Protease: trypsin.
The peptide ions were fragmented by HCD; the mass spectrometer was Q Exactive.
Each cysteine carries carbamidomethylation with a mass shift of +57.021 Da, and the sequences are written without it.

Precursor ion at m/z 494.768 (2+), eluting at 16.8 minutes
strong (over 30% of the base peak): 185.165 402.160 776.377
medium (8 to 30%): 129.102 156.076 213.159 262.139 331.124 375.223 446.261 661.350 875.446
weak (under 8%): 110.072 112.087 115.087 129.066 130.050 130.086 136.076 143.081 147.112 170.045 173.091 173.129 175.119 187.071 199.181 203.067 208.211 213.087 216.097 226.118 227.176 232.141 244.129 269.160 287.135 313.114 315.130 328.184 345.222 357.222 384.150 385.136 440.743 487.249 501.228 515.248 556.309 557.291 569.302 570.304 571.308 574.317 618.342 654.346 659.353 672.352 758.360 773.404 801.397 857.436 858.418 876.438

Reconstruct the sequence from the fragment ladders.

A neutral mass of 987.521 Da follows from the precursor at m/z 494.768 with charge 2+.

For the y series, read from the C-terminus and start from water plus a proton (19.018):
y1 147.112: +128.094 = K
y2 262.139: +115.027 = D
y3 375.223: +113.084 = L/I
y4 446.261: +71.038 = A
y5 574.317: +128.056 = Q
y6 661.350: +87.033 = S
y7 776.377: +115.027 = D
y8 875.446: +99.069 = V
Final y -> MH+: 113.08 = L/I

b series, read from the N-terminus, beginning at a proton (1.007):
b2 213.159: +212.152 = a gap (could be L/I + V, in either order)
b3 328.184: +115.025 = D

The peptide in the match is LVDSQAIDK, at 987.524 Da by calculation. The mass differences alone cannot distinguish L from I.

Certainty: near certain
Matched peaks: y1-H2O (129.102), y1-NH3 (130.086), y1 (147.112), a2 (185.165), DS internal (203.067), b2 (213.159), SQ internal (216.097), y2-H2O (244.129), y2 (262.139), SQA internal (287.135), DSQ-H2O internal (313.114), b3 (328.184), DSQ internal (331.124), y3 (375.223), DSQA internal (402.160), y4 (446.261), y5-H2O (556.309), y5-NH3 (557.291), y5 (574.317), y6 (661.350), y7-H2O (758.360), y7 (776.377), y8-H2O (857.436), y8-NH3 (858.418), y8 (875.446)